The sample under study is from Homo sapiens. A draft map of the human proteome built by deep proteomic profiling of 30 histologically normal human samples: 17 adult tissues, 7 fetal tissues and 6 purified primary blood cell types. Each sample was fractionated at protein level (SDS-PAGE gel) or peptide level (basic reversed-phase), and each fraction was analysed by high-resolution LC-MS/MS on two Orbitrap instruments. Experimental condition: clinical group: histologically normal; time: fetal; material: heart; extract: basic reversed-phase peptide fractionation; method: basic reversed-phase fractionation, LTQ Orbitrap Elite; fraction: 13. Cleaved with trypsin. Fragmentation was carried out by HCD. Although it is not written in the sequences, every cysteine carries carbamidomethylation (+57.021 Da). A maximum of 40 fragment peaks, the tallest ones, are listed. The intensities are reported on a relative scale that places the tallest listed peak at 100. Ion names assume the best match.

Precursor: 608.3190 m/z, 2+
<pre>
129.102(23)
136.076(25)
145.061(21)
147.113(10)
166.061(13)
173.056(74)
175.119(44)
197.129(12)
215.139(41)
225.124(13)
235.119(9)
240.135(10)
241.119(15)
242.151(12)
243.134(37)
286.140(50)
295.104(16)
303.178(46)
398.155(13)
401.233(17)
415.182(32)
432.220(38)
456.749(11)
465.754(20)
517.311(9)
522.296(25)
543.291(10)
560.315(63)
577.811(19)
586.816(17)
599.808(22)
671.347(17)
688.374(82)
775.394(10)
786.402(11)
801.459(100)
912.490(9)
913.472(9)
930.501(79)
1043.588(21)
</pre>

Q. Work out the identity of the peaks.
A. {"175.12": "y(1) +R", "303.18": "y(2) +Q", "432.22": "y(3) +E", "560.32": "y(4) +K", "688.37": "y(5) +Q", "801.46": "y(6) +L", "401.23": "y(6)^2", "930.50": "y(7) +E", "465.75": "y(7)^2", "1043.59": "y(8) +L", "522.30": "y(8)^2", "173.06": "b(1) +(carb)-E", "286.14": "b(2) +L", "415.18": "b(3) +E", "913.47": "b(7)", "543.29": "y(4)-NH3", "671.35": "y(5)-NH3", "912.49": "y(7)-H2O", "456.75": "y(7)-H2O^2", "145.06": "a(1)", "599.81": "p-NH3^2", "215.14": "int. LE-CO", "225.12": "int. LE-H2O", "242.15": "int. LQ", "243.13": "int. LE"}

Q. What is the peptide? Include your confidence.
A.
1. (carb)-ELELQKEQR (confident)

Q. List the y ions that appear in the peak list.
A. y1, y2, y3, y4, y5, y6, y7 and y8.

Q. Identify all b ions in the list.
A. b1, b2, b3 and b7.

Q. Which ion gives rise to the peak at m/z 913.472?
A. Identity of m/z 913.472: b(7) - the first 7 residues (ELELQKE), charge 1+.

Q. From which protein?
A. Spectrin alpha chain, non-erythrocytic 1 (SPTAN1, Q13813), residues 2190 to 2198.